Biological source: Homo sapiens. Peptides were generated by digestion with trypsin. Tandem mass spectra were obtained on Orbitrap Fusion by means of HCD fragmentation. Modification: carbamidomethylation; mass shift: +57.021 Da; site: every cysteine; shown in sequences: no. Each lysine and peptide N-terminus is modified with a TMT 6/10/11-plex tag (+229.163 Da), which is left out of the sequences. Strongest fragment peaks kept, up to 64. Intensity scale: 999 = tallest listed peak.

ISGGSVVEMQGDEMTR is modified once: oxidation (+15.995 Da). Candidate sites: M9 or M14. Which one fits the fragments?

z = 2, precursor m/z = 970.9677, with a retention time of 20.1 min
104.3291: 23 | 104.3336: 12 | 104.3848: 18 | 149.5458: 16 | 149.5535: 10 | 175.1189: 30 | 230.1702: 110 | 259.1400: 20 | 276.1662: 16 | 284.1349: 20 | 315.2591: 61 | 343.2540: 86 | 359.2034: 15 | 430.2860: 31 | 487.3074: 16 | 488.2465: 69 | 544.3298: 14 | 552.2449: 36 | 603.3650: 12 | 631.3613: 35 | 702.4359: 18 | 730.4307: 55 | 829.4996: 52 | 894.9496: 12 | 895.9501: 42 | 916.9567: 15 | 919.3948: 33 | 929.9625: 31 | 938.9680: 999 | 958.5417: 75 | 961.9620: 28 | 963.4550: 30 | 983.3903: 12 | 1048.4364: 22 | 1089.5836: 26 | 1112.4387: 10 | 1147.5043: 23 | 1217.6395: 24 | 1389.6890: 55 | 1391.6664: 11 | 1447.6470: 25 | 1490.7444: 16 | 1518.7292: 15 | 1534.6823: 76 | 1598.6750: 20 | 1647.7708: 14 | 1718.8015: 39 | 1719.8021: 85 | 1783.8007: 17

The evidence from y4 at 552.2449, b9 at 1089.5836 and b12 at 1389.6890 fits M14 and not M9. The site turns out to be M14: ISGGSVVEMQGDEM[Oxidation]TR.

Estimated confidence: secure, 99%
What each peak is: 175.1189 [y1], 230.1702 [whole tag], 259.1400 [y2-NH3], 276.1662 [y2], 315.2591 [a1], 343.2540 [b1], 359.2034 [y3-CH4SO], 430.2860 [b2], 487.3074 [b3], 488.2465 [y4-CH4SO], 544.3298 [b4], 552.2449 [y4], 603.3650 [a5], 631.3613 [b5], 702.4359 [a6], 730.4307 [b6], 829.4996 [b7], 919.3948 [y8-CH4SO], 938.9680 [precursor-CH4SO²⁺], 958.5417 [b8], 961.9620 [precursor-H2O²⁺], 983.3903 [y8], 1048.4364 [y9-CH4SO], 1089.5836 [b9], 1112.4387 [y9], 1147.5043 [y10-CH4SO], 1217.6395 [b10], 1389.6890 [b12], 1447.6470 [y14-CH4SO], 1490.7444 [a13], 1518.7292 [b13], 1534.6823 [y15-CH4SO], 1598.6750 [y15]